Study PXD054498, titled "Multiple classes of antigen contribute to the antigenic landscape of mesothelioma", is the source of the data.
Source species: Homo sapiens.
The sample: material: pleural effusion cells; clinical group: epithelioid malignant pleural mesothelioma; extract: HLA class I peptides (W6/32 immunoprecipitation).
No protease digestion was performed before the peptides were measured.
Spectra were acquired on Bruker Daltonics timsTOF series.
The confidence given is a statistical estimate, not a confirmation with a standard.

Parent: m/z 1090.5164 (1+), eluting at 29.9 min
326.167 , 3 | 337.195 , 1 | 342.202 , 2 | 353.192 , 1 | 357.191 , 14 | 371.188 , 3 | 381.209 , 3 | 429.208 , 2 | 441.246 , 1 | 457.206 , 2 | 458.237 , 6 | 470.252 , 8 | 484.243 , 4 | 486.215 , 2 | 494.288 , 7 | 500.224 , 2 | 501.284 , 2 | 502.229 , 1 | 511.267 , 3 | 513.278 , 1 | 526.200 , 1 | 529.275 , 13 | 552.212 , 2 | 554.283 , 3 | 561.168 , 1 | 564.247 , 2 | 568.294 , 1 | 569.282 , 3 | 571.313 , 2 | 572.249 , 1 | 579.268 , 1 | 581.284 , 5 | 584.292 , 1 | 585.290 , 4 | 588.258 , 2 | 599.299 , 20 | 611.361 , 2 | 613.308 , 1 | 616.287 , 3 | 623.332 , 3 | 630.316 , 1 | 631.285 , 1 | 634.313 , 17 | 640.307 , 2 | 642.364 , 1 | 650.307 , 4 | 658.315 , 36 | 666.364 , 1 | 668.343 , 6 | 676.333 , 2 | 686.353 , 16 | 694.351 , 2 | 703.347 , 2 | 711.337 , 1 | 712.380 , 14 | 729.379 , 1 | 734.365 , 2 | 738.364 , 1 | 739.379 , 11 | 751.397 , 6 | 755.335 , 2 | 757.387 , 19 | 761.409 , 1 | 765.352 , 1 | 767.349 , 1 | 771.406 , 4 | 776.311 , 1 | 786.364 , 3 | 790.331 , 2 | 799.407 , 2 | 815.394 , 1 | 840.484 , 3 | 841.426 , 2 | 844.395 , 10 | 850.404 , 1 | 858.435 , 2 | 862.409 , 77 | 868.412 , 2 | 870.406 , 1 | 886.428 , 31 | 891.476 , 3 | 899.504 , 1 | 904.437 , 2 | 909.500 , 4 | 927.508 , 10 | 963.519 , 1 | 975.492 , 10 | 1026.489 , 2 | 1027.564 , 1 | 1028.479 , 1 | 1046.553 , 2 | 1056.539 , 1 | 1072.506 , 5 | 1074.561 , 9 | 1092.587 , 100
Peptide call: DIPMKTAEW (confident)
Modified residues: none | Molecular formula: C49H75N11O15S | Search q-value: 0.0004 | Taxon: Homo sapiens | Observed mass: 1089.509 Da | Order not fixed by the main ion series: none
Peak annotations: y7 (862.409), PMKTAE internal (658.315), b8 (886.428), b7 (757.387), y5 (634.313), b6 (686.353), PMK internal (357.191), PMKTA internal (529.275), b7-H2O (739.379), y8 (975.492), y7-H2O (844.395), b6-H2O (668.343), PMKT internal (458.237), precursor-H2O (1072.506), b5 (585.290), b3 (326.167), b4 (457.206), b8-H2O (868.412), a4 (429.208), a8 (858.435), y6 (765.352)